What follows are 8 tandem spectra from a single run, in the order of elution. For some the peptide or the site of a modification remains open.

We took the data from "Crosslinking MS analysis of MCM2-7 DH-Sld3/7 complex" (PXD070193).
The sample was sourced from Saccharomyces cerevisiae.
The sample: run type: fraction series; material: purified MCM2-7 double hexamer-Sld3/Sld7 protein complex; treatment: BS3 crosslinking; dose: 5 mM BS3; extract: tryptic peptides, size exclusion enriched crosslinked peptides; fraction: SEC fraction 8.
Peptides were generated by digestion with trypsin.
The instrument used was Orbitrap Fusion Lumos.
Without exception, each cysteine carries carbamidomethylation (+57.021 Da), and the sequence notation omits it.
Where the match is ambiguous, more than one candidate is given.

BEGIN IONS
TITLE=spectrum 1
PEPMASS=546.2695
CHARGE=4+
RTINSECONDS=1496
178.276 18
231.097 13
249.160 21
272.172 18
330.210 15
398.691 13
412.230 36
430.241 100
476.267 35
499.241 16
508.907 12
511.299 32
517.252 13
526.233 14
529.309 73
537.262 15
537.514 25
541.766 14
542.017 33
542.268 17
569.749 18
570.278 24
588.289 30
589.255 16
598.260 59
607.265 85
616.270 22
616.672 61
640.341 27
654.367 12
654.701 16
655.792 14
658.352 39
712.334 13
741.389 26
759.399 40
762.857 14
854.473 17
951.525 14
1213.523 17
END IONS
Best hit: no confident match

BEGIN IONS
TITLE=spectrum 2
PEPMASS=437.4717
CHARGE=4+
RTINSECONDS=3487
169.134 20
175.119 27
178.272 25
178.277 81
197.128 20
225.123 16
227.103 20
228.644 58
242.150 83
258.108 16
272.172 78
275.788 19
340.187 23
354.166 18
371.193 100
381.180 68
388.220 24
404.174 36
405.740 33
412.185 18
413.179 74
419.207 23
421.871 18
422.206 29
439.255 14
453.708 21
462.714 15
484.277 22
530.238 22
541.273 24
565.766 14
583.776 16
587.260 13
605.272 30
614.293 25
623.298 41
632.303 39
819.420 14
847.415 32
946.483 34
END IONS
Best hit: LQEIPELVPVGEM(+15.99)PR with an aluminium ion in place of three protons (+23.958 Da); the site is not settled
Conf.: 90%
From protein: Minichromosome maintenance protein 5 (MCM5, P29496)
Peak assignments: 371.193 b3, 242.150 b2, 272.172 y2, 413.179 y7^2, 381.180 y7-CH4SO^2, 623.298 y11-H2O^2, 632.303 y11^2, 404.174 y7-H2O^2, 175.119 y1, 340.187 EIP internal, 419.207 y3, 484.277 b4, 453.708 y8-H2O^2, 197.128 VP internal, 227.103 PE internal, 169.134 VP-CO internal, 354.166 b3-NH3, 225.123 b2-NH3, 258.108 QE internal, 583.776 y10^2, 462.714 y8^2, 439.255 PELV internal

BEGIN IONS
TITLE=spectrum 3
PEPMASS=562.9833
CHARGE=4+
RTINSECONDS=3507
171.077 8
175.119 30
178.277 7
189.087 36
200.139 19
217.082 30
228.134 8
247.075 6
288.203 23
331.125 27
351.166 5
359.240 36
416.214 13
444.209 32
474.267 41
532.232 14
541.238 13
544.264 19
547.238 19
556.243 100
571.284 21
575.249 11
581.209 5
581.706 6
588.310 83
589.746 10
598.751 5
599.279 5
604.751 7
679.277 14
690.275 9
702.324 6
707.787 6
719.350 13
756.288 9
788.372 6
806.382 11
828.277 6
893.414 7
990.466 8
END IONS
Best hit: SENLMDTTMDPPSSMNDALR plus an aluminium ion in place of three protons (+23.958 Da), site not determined
Conf.: 90%
From protein: DNA replication licensing factor MCM7 (MCM7, P38132)
Peak assignments: 588.310 y5, 474.267 y4, 359.240 y3, 189.087 a2, 444.209 b4, 175.119 y1, 217.082 b2, 331.125 b3, 288.203 y2, 571.284 y5-NH3, 544.264 y10^2, 200.139 NL-CO internal, 679.277 y12^2, 416.214 a4, 719.350 y6, 575.249 b5, 806.382 y7, 690.275 b6, 990.466 y9, 228.134 NL internal, 893.414 y8, 604.751 y11-H2O^2, 702.324 y6-NH3, 788.372 y7-H2O, 247.075 MD internal

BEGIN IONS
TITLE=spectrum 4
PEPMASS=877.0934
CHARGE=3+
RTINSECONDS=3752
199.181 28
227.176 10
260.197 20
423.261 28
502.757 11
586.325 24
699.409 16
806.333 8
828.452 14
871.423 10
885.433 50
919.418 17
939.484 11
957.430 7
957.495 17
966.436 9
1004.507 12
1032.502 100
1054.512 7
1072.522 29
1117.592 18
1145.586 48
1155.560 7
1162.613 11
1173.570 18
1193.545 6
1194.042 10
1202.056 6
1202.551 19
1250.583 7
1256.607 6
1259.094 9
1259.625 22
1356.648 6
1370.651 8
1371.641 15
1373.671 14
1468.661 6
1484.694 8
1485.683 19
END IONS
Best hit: ILDEREEFINNT(-18.01)TDEELYYIK
Conf.: 75%
Competing matches: ILDEREEFINNTT(-18.01)DEELYYIK, probability 10%; something unlisted, probability 15%
From protein: DNA replication licensing factor MCM4 (MCM4, P30665)
Peak assignments, assuming the first: 1032.502 b8, 885.433 b7, 1145.586 b9, 1072.522 y8, 423.261 y3, 199.181 a2, 586.325 y4, 1259.625 b10, 260.197 y2, 1173.570 y9, 1117.592 a9, 957.495 y7, 699.409 y5, 828.452 y6, 1373.671 b11, 1004.507 a8, 939.484 y7-H2O, 1194.042 y19-NH3^2 iso1, 871.423 precursor-NH3^3, 227.176 b2, 1370.651 y11, 1484.694 y12, 1155.560 y9-H2O, 957.430 b16-NH3^2, 1054.512 y8-H2O, 1256.607 y10, 1202.056 y19^2, 1356.648 b11-NH3, 1193.545 y19-NH3^2

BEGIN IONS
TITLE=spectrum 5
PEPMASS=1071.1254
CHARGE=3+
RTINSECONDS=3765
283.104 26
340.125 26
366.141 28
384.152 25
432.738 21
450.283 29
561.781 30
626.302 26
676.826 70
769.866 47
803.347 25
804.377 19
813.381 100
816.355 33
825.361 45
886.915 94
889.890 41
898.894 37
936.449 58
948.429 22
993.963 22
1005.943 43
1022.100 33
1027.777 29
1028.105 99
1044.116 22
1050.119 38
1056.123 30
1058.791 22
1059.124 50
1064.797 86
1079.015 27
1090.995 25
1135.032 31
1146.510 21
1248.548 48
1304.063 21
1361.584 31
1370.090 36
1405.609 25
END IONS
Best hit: unassigned

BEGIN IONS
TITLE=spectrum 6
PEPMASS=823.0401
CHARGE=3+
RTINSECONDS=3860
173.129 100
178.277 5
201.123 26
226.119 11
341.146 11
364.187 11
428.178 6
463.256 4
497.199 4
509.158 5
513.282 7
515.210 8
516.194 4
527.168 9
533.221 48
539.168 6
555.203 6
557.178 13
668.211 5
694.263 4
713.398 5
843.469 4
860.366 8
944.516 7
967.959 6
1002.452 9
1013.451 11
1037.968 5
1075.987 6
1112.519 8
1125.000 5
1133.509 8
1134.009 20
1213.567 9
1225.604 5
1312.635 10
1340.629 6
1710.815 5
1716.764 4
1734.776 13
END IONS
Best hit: TVYVIHPNCEVLDQLEPQDSS with an aluminium ion in place of three protons (+23.958 Da); the site is not settled
Conf.: 40%
Competing matches: something unlisted, probability 60%
Peak assignments: 173.129 a2, 533.221 y5, 201.123 b2, 341.146 PQD internal, 226.119 PQ internal, 364.187 b3, 1312.635 b11, 1213.567 b10, 515.210 y5-H2O, 513.282 YVIH internal, 428.178 PQDS internal, 713.398 b6, 668.211 y6-H2O, 1125.000 y19-H2O^2, 516.194 y5-NH3, 463.256 b4

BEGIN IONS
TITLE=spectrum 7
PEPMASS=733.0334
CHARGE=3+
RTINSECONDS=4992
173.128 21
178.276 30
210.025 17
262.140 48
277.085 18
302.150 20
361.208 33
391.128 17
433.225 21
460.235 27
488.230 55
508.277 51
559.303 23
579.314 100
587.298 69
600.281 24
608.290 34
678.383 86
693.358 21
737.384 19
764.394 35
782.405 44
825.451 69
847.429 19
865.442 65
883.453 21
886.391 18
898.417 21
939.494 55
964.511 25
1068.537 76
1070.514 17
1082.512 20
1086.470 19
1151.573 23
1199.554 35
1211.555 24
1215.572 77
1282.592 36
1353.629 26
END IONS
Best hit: AT(-18.01)EEQLKTVM(+15.99)ENFVAFVDK
Conf.: 15%
Competing matches: ATEEQLKT(-18.01)VM(+15.99)ENFVAFVDK, probability 10%; ATEE(-18.01)QLKTVM(+15.99)ENFVAFVDK, probability 10%; ATE(-18.01)EQLKTVM(+15.99)ENFVAFVDK, probability 5%; something unlisted, probability 60%
Peak assignments, assuming the first: 579.314 y5, 678.383 y6, 1215.572 y10, 1068.537 y9, 825.451 y7, 865.442 b8-H2O, 939.494 y8, 508.277 y4, 262.140 y2, 782.405 b7, 764.394 b7-H2O, 608.290 y10^2, 361.208 y3, 964.511 b9-H2O, 1151.573 y10-CH4SO, 883.453 b8, 433.225 b8-H2O^2, 277.085 M(+15.99)E internal, 391.128 M(+15.99)EN internal

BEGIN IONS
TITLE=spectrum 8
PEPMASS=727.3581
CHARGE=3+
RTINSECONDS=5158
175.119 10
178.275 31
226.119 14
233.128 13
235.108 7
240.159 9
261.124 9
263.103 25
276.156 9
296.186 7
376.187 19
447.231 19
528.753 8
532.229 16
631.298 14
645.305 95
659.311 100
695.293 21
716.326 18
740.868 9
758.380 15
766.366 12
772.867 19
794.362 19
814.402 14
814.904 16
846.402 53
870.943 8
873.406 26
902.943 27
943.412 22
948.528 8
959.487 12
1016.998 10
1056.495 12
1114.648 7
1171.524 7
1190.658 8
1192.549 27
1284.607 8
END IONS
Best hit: FDILFLM(+15.99)LDIPSRDDD(-18.01)EK
Conf.: 25%
Competing matches: FDILFLM(+15.99)LDIPSRD(-18.01)DDEK, probability 20%; FDILFLM(+15.99)LDIPSRDD(-18.01)DEK, probability 20%; FDILFLM(+15.99)LDIPS(-18.01)RDDDEK, probability 20%
From protein: DNA replication licensing factor MCM7 (MCM7, P38132)
Peak assignments, assuming the first: 846.402 y14^2, 902.943 y15^2, 263.103 b2, 943.412 y8, 376.187 b3, 772.867 y13^2, 716.326 y12^2, 814.904 y14-CH4SO^2 iso1, 814.402 y14-CH4SO^2, 1056.495 y9, 959.487 y16^2, 1016.998 y17^2, 740.868 y13-CH4SO^2, 276.156 y2, 1284.607 y11, 528.753 y9^2, 870.943 y15-CH4SO^2, 1171.524 y10, 235.108 a2